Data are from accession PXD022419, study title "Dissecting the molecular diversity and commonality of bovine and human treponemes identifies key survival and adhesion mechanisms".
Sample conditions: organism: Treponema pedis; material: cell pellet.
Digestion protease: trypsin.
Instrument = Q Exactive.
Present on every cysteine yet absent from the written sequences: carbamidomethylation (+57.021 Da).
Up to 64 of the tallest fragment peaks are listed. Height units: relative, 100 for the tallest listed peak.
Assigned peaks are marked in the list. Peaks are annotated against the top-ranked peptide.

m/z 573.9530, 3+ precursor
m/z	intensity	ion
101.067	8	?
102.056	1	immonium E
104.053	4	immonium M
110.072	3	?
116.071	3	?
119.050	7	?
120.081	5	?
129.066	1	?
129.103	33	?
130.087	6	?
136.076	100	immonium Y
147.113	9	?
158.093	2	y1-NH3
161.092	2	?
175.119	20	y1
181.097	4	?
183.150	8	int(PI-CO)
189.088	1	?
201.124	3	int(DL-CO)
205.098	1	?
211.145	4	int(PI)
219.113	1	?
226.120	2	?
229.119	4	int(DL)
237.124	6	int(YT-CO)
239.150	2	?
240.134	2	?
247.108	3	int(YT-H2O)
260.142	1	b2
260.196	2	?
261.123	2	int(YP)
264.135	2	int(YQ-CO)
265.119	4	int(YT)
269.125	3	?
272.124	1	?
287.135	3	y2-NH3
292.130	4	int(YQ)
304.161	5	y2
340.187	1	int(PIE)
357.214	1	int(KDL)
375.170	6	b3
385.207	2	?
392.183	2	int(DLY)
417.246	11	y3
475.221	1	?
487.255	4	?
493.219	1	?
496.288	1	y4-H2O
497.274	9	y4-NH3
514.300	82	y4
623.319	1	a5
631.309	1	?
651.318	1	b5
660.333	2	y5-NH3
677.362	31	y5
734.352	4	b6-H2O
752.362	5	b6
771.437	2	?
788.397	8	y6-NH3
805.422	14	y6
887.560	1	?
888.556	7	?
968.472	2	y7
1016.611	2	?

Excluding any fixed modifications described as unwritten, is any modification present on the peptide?
No, there is none to report.

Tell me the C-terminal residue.
R, that is, arginine.

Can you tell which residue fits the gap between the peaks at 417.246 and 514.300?
Between the peaks lies a gap of 97.054, matching proline (P), for which the residue mass is 97.053.

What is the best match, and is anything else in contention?
MKDLYTYQYPIER
Est. probability: 99%

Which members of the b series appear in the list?
b2, b3, b5 and b6.